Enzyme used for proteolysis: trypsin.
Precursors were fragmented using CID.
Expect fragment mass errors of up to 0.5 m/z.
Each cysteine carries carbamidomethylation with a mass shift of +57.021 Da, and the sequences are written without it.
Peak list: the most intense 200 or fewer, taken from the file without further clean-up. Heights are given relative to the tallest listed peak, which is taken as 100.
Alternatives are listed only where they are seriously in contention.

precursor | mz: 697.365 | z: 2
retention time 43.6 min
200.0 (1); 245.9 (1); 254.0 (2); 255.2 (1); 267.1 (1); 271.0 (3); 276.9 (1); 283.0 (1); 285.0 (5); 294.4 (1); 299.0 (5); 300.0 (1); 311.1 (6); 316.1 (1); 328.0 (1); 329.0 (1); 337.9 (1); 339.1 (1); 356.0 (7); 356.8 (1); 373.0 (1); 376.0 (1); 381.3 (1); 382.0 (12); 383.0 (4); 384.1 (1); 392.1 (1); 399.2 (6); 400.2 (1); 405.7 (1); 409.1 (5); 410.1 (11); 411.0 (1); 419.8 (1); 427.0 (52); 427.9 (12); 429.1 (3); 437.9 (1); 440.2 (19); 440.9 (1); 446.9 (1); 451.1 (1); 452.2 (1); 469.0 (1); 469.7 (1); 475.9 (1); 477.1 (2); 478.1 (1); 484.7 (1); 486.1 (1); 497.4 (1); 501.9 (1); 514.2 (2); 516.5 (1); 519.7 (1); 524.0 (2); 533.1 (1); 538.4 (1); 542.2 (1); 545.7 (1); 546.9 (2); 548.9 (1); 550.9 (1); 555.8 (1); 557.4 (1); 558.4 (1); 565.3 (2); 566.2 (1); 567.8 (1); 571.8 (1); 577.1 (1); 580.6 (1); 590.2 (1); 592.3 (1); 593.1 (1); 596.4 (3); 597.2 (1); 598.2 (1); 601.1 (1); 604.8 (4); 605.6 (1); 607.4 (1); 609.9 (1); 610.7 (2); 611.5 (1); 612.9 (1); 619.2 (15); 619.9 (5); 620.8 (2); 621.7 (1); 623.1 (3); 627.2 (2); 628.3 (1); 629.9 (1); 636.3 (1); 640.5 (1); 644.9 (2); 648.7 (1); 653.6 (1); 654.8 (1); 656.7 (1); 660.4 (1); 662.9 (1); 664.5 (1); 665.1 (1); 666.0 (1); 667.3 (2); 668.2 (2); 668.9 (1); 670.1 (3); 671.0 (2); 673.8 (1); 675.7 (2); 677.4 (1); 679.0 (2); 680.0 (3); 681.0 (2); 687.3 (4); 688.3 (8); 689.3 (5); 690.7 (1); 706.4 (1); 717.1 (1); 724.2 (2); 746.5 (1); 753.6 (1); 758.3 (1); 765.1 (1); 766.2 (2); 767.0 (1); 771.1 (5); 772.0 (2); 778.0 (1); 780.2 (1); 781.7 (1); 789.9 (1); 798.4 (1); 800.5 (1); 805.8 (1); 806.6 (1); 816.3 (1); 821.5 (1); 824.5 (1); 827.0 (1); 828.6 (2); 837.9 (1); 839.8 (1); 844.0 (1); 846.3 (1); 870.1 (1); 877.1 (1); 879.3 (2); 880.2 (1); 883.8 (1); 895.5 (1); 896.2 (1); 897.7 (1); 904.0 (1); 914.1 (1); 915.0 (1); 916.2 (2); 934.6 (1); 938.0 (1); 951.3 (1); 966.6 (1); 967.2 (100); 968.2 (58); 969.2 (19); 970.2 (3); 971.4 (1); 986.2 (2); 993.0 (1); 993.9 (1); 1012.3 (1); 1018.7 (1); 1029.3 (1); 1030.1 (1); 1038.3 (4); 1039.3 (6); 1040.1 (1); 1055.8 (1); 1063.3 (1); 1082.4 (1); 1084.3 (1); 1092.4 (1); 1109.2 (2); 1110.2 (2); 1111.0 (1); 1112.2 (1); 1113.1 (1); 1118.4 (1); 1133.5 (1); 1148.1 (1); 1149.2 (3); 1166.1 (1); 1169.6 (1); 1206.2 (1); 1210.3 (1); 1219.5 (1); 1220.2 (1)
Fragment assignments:
  670.1 y5+
  771.1 y6+
  967.2 y8+
  1038.3 y9+
  619.2 y11++
  285.0 b3+
  356.0 b4+
  427.0 b5+
  623.1 b7+
  410.1 b5-NH3+
  399.2 a5+
  688.3 precursor-H2O++
  356.8 b4+ isotope
  411.0 b5-NH3+ isotope
  427.9 b5+ isotope
  671.0 y5+ isotope
  772.0 y6+ isotope
  968.2 y8+ isotope
First choice: GVQAAPVTNFYAR, 0.99
PTMs: none; Chemical formula: C63H96N18O18; Intensity explained: 53%; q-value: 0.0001; Stretches of unproven order: G1-V2, P6-V7, N9-R13